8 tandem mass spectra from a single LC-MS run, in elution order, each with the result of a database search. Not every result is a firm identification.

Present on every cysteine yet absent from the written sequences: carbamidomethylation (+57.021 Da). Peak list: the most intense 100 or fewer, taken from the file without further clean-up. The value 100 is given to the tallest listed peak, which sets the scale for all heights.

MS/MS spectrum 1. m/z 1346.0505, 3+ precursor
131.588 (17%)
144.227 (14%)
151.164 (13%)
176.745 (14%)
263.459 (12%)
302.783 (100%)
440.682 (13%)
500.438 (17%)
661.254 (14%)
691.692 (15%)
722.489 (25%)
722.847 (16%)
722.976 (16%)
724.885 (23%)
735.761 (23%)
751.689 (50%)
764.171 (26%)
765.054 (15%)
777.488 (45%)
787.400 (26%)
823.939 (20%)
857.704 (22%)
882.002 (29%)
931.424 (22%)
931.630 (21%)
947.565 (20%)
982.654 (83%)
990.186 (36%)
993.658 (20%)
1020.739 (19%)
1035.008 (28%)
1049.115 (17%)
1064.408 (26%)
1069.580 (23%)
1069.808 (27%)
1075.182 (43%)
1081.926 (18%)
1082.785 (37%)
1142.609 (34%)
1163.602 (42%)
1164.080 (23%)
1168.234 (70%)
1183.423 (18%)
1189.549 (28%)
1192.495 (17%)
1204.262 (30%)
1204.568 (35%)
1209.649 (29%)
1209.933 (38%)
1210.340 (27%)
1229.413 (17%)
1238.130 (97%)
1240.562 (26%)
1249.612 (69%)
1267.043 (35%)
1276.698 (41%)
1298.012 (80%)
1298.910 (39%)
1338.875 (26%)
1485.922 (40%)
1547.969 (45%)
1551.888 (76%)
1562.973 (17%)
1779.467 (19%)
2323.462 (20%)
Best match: none found

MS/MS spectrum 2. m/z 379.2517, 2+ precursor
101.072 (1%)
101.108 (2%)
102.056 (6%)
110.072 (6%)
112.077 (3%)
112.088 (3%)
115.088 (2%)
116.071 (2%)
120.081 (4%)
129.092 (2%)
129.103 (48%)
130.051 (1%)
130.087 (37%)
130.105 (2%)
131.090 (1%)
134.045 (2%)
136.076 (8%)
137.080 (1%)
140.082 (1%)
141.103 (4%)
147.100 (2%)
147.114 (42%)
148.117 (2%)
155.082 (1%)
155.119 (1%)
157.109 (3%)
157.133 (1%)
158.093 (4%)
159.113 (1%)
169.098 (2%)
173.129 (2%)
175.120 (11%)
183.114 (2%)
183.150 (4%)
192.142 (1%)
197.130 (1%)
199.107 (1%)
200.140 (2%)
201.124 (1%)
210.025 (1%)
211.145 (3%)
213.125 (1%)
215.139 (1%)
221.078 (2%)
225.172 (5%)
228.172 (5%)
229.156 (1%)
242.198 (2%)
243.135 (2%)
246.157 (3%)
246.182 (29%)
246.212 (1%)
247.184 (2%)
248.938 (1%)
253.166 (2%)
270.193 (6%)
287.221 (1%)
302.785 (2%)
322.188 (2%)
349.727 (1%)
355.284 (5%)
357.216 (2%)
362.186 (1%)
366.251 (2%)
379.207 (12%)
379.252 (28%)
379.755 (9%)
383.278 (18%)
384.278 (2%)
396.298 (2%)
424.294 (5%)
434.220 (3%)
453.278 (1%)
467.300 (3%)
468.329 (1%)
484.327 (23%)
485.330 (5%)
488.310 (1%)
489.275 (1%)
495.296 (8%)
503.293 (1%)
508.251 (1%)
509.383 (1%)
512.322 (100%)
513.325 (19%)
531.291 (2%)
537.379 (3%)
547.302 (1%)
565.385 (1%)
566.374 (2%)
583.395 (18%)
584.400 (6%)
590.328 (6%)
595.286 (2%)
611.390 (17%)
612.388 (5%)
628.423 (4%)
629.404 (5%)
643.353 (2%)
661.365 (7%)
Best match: none found

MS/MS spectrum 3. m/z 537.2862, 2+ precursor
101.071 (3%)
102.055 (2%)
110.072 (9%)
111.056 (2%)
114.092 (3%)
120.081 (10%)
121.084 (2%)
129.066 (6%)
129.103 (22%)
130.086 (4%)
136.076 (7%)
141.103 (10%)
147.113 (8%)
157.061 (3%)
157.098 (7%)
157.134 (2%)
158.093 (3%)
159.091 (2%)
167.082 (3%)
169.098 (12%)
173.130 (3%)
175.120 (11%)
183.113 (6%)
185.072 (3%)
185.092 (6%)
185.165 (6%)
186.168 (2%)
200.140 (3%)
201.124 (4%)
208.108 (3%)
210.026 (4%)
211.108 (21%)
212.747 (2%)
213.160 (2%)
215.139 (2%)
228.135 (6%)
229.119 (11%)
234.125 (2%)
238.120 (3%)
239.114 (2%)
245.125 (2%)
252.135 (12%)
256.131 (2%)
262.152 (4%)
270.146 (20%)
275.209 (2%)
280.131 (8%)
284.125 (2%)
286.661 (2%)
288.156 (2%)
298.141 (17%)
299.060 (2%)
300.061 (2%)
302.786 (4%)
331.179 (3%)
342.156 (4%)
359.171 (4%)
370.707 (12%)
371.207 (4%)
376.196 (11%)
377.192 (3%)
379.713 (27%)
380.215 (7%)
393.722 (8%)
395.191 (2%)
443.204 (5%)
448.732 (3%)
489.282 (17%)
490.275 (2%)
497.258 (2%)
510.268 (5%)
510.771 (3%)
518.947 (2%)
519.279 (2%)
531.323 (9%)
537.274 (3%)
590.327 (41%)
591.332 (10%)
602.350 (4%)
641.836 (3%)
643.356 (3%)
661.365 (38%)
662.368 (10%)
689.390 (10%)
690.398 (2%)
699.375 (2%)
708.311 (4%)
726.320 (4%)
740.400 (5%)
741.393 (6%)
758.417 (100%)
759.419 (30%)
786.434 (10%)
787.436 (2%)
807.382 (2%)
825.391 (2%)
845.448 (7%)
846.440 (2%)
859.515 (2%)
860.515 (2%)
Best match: LDSPSRSPSK [likely]
Ion assignments:
y7 758.42
y6 661.37
y7 iso1 759.42
y7++ 379.71
y1-H2O 129.10
b2-H2O 211.11
b3-H2O 298.14
y7-H2O++ 370.71
b2 229.12
y6 iso1 662.37
y1 147.11
y8 845.45
y7++ iso1 380.22
y7-NH3 741.39
y7-H2O 740.40
y1-NH3 130.09
a2 201.12
y7-H2O++ iso1 371.21
y6-H2O 643.36
b4-H2O 395.19
a3 288.16

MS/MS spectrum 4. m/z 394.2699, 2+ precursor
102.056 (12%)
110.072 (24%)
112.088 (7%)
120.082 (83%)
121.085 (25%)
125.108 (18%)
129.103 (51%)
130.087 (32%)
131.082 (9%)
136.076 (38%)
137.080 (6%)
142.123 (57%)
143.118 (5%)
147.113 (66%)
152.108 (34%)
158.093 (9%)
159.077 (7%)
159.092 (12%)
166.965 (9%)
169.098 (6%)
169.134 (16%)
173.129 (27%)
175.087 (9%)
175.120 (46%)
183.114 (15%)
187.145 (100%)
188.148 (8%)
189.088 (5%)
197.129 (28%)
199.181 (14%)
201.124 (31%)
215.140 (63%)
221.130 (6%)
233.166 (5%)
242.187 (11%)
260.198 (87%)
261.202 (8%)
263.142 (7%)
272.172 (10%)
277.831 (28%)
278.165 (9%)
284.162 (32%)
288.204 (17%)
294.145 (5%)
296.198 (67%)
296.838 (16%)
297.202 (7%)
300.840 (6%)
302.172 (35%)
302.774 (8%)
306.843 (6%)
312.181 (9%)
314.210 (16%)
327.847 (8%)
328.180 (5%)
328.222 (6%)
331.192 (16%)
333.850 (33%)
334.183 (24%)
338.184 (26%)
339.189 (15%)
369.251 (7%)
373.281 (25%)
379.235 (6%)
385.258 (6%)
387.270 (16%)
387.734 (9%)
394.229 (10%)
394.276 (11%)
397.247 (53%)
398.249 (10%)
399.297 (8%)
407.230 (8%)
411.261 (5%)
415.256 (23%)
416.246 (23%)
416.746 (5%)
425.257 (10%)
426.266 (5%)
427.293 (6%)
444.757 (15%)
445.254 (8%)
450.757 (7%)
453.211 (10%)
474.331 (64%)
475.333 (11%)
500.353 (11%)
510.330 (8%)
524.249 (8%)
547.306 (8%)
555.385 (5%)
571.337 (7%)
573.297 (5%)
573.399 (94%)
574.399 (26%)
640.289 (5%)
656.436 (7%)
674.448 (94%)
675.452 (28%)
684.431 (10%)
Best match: LTVTIIK [very likely]
Mods: none
Precursor mass error: +4.8 ppm
Backbone bonds with an ion: 6 of 6
Ion assignments:
a2 187.15
y5 573.40
y6 674.45
y2 260.20
b3-H2O 296.20
y1 147.11
y4 474.33
b2 215.14
b4-H2O 397.25
y1-H2O 129.10
int(TVT) 302.17
int(TVT-H2O) 284.16
y1-NH3 130.09
int(TV) 201.12
b2-H2O 197.13
y6 iso1 675.45
int(TV-CO) 173.13
y5 iso1 574.40
y3 373.28
b4 415.26
b3 314.21
int(TV-H2O) 183.11
y4 iso1 475.33
y2-H2O 242.19
b4-H2O iso1 398.25
y2 iso1 261.20
b5-H2O 510.33
a2 iso1 188.15
b3-H2O iso1 297.20
y6-H2O 656.44
int(VTII) 427.29
int(TII) 328.22
y5-H2O 555.39

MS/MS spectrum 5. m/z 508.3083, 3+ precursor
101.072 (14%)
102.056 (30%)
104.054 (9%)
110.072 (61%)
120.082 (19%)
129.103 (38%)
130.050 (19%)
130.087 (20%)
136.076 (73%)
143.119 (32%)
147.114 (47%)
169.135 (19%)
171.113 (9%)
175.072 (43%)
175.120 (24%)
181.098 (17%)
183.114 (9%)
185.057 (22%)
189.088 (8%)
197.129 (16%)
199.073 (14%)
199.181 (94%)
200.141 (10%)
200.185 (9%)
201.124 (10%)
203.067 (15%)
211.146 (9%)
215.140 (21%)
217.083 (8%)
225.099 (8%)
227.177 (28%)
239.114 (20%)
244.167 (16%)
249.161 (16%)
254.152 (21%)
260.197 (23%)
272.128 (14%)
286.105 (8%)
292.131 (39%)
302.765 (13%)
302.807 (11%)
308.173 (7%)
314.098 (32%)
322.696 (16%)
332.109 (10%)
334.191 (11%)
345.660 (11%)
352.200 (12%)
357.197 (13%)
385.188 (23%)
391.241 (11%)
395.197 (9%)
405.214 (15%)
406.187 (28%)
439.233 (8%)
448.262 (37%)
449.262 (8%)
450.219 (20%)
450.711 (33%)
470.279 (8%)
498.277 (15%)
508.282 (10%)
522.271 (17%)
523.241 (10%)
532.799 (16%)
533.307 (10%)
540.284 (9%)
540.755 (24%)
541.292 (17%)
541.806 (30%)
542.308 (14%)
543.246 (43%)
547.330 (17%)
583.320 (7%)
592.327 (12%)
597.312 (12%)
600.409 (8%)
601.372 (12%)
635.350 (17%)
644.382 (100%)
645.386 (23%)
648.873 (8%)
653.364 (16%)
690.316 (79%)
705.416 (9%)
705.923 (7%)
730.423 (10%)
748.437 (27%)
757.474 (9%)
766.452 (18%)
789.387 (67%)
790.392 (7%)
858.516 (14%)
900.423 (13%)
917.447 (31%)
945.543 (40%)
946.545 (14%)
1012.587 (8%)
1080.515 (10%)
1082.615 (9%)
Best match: ILLTHSTIPVGMIK [near certain]
Mods: none
Precursor mass error: +5.1 ppm
Backbone bonds with an ion: 13 of 13
Ion assignments:
y6 644.38
a2 199.18
imm H 110.07
y1 147.11
y9 945.54
y1-H2O 129.10
y4 448.26
y10++ 541.81
b2 227.18
b7-H2O 748.44
y6 iso1 645.39
y2 260.20
int(PVG) 254.15
y1-NH3 130.09
b7 766.45
y5 547.33
y10-H2O++ 532.80
y6++ 322.70
int(PVGMI) 498.28
y10++ iso1 542.31
y8 858.52
y9 iso1 946.55
y11++ 592.33
int(LTH) 352.20
int(LTH-H2O) 334.19
y3 391.24
y7 757.47
y13++ 705.42
imm M 104.05
a2 iso1 200.19
y10 1082.62
y12++ 648.87
int(LTHS) 439.23
y4 iso1 449.26
y11-H2O++ 583.32
y13++ iso1 705.92
Probably co-isolated: DSELYQVFHACR [z=3] - y1 175.12, b2 203.07, b3 332.11, y3 406.19, y4 543.25, y5 690.32, y6 789.39, y7 917.45, y8 1080.52

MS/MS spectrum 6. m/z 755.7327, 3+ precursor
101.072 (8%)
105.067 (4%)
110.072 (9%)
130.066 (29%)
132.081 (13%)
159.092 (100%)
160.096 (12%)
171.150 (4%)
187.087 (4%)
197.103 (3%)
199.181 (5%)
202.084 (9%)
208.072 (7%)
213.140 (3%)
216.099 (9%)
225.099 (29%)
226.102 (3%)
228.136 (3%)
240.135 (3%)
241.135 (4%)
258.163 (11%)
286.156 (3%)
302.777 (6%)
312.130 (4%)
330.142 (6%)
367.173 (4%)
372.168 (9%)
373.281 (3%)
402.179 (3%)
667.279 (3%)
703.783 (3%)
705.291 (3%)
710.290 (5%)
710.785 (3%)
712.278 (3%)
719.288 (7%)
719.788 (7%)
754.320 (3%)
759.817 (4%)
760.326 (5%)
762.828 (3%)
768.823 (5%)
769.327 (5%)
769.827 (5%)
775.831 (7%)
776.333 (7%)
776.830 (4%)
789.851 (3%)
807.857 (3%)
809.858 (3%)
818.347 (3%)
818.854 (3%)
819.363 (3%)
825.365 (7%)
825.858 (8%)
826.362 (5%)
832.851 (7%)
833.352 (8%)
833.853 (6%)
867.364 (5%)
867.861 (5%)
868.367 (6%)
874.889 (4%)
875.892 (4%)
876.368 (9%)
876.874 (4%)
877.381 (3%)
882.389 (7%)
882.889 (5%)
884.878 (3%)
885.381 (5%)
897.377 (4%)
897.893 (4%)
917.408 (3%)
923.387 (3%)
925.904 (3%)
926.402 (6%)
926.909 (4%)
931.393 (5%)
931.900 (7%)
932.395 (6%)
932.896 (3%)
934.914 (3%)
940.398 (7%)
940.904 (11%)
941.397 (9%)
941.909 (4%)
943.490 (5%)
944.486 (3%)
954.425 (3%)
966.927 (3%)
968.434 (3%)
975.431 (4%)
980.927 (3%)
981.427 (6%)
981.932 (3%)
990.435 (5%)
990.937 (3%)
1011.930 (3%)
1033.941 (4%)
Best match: no reliable match

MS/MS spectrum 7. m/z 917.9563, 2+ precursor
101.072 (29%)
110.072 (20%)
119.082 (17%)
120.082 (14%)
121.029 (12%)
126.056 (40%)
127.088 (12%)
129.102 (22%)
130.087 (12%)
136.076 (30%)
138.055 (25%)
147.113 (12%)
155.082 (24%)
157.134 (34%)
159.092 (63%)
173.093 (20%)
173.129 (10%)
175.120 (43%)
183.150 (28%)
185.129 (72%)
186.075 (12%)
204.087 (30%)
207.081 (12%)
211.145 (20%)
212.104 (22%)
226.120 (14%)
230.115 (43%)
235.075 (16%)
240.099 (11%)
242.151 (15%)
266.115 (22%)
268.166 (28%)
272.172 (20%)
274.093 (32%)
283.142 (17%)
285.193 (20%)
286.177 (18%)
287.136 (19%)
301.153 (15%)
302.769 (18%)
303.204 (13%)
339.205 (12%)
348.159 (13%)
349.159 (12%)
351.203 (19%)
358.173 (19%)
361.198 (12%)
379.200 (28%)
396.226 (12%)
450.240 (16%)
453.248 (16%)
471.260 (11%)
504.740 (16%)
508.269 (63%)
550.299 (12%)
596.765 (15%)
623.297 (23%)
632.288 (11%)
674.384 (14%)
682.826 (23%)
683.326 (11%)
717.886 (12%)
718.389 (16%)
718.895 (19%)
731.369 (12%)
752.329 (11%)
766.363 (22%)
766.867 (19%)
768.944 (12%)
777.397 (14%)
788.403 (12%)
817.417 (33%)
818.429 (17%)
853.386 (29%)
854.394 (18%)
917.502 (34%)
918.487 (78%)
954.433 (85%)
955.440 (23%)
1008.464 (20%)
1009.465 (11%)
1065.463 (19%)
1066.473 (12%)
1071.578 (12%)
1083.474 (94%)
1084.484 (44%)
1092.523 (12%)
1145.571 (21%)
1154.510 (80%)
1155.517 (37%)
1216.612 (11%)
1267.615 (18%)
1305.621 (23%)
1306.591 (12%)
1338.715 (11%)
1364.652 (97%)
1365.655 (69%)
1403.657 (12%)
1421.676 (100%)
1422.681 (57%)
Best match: no confident match

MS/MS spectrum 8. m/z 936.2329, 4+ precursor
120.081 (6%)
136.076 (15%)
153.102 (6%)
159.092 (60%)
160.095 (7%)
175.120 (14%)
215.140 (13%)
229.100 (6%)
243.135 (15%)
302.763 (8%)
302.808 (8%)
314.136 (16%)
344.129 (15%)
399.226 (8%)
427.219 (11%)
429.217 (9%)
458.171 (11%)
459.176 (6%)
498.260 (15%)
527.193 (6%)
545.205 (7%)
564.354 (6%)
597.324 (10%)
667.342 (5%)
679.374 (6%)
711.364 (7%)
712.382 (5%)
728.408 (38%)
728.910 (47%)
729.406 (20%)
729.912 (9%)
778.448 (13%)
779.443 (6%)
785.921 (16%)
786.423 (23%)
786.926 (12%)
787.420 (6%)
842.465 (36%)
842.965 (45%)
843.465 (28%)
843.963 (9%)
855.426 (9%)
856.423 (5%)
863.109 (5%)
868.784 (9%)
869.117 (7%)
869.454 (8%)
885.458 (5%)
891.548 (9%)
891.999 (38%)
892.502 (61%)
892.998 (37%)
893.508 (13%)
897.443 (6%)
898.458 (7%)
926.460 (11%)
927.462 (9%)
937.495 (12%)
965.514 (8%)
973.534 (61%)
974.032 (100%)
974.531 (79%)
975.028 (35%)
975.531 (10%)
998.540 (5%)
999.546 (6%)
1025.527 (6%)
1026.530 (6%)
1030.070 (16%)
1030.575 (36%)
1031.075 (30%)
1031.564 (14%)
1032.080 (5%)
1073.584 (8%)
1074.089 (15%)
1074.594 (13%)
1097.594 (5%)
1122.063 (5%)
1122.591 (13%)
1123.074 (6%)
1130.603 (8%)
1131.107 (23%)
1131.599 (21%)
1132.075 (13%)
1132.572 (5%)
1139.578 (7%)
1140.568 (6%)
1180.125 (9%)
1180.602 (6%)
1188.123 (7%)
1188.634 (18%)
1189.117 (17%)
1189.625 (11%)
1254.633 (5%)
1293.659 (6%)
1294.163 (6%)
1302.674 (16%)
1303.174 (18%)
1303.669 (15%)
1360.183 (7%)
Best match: LEWPTDLAVNPMDNSLYVLDNNIVLQISENRR [near certain]
Mods: none
Precursor mass error: +5.1 ppm
Backbone bonds with an ion: 16 of 31
Ion assignments:
y16++ iso1 974.03
y16++ iso2 974.53
y16++ 973.53
y15++ iso1 892.50
imm W 159.09
y12++ iso1 728.91
y14++ iso1 842.97
y15++ 892.00
y12++ 728.41
y15++ iso2 893.00
y14++ 842.47
y17++ iso1 1030.58
y16++ iso3 975.03
y17++ iso2 1031.08
y14++ iso2 843.47
y13++ iso1 786.42
y12++ iso2 729.41
y20++ iso1 1188.63
int(PTD) 314.14
y13++ 785.92
y17++ 1030.07
int(PMD) 344.13
b2 243.14
y18++ iso1 1074.09
imm Y 136.08
int(PTDLA) 498.26
y1 175.12
a2 215.14
y18++ iso2 1074.59
y15++ iso3 893.51
y13++ iso2 786.93
int(NPMD) 458.17
b8 926.46
int(PTDL) 427.22
int(PTDLAV) 597.32
y14++ iso3 843.96
y12++ iso3 729.91
b3 429.22
b7 855.43
b8 iso1 927.46
y18++ 1073.58
y19++ 1130.60
int(DLAV) 399.23
imm W iso1 160.10
b10 1139.58
y20++ 1188.12
int(PMDNS) 545.21
b9 1025.53
y22-NH3++ 1293.66
y22-NH3++ iso1 1294.16
b9 iso1 1026.53
y8-NH3 iso1 999.55
int(NPMD) iso1 459.18
y9-NH3 1097.59
y8-NH3 998.54
y7-NH3 885.46
b7 iso1 856.42

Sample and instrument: Species listed for the study: Mus musculus and Rattus norvegicus. Multi-epitope affinity purifications with many antibodies against synaptic proteins, using solubilized mouse brain membranes, were analysed by label-free MS to map trans-synaptic protein networks; IgG and target-knockout APs serve as negative controls. Knockdown of the tetraspanin T178B in cultured neurons tested its role in the Neurexin-T178-PTPR core module. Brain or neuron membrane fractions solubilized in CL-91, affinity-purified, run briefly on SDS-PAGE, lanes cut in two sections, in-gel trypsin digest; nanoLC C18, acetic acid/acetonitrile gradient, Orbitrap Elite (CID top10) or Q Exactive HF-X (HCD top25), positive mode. Cleaved with trypsin. Spectra were acquired by HCD fragmentation.